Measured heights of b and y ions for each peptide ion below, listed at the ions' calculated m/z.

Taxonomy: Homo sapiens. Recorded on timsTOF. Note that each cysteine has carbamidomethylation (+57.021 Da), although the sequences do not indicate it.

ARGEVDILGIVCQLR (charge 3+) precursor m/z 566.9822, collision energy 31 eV
288.203	38	y2
288.650	41	y4++
314.656	69	b6++
338.184	31	y5++
414.210	16	b4
416.262	21	y3
423.237	13	y7++
513.278	13	b5
576.292	49	y4
628.305	100	b6
675.361	50	y5
741.389	50	b7
788.445	20	y6
845.466	85	y7
854.473	37	b8
911.495	53	b9
958.550	22	y8
1024.579	20	b10
1123.647	17	b11

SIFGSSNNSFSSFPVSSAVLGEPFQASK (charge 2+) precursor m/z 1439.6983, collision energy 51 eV
677.362	68	y6
806.404	82	y7
807.363	92	b8
863.426	36	y8
976.510	100	y9
1041.464	90	b10
1516.801	74	y15

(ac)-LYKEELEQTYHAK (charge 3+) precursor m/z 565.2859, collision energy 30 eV
310.164	10	y5++
355.209	54	y3
495.256	56	y8++
518.272	42	y4
576.303	23	b4
619.320	35	y5
688.346	100	y11++
705.345	52	b5
747.378	38	y6
769.878	39	y12++
774.372	15	b12++
818.429	13	b6
876.421	18	y7
947.472	33	b7
989.505	43	y8
1247.590	27	y10

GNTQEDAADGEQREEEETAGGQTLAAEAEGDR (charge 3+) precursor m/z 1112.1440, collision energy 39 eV
347.167	22	y3
476.210	86	y4
547.247	25	y5
645.247	53	b6
676.290	55	y6
747.327	62	y7
818.364	34	y8
931.448	50	y9
944.875	100	b17++
1030.917	33	b19++
1032.496	38	y10
1087.939	58	b21++
1088.413	42	b11
1151.968	59	b22++
1202.492	42	b23++
1217.042	71	y23++
1259.034	27	b24++
1274.555	32	y24++
1274.597	29	y13
1294.553	53	b25++
1330.071	34	b26++
1345.592	44	y26++
1345.634	23	y14
1394.592	40	b27++
1403.106	59	y27++
1430.111	92	b28++

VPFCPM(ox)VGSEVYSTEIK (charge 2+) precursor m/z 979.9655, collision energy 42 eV
260.197	100	y2
344.197	59	b3
504.228	62	b4
740.383	88	y6
839.451	26	y7
847.384	38	b7
968.494	29	y8
1055.526	58	y9
1112.547	35	y10
1219.549	34	b11
1699.734	38	b15

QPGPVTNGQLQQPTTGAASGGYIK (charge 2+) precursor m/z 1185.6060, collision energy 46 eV
479.261	52	b5
695.372	26	y7
823.431	100	y9
1025.526	42	y11
1122.579	40	y12
1250.638	33	y13

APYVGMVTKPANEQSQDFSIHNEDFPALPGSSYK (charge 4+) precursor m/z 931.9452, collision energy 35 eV
332.160	78	b3
619.291	31	b6
638.314	100	y6
781.368	99	y14++
819.407	23	b8
908.930	40	b17++
919.488	40	y9
947.502	29	b9
954.960	72	y17++
1076.503	46	y19++
1248.569	77	y22++
1305.591	47	y23++

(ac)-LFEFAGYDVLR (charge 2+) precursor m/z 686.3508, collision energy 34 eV
303.170	73	b2
387.271	64	y3
432.213	73	b3
502.298	62	y4
579.281	70	b4
650.318	29	b5
665.362	17	y5
722.383	100	y6
793.420	93	y7
940.489	87	y8
1069.531	65	y9
1216.600	57	y10

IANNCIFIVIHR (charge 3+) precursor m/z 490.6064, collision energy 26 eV
312.178	49	y2
449.287	88	y7++
524.330	18	y4
573.245	42	b5
643.345	48	y10++
678.864	100	y11++
686.329	57	b6
784.483	75	y6
833.397	40	b7
897.567	25	y7

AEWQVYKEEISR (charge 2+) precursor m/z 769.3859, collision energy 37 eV
262.151	40	y2
387.166	40	b3
515.225	21	b4
614.293	56	b5
633.320	100	y5
761.415	33	y6
777.357	30	b6
924.479	63	y7
1023.547	57	y8
1034.494	17	b8
1151.605	60	y9
1276.621	27	b10

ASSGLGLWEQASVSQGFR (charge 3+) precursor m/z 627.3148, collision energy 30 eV
490.251	81	y9++
693.368	86	y6
772.399	100	b8
851.437	60	y8
861.434	37	y16++
901.441	54	b9
979.496	51	y9
1108.538	45	y10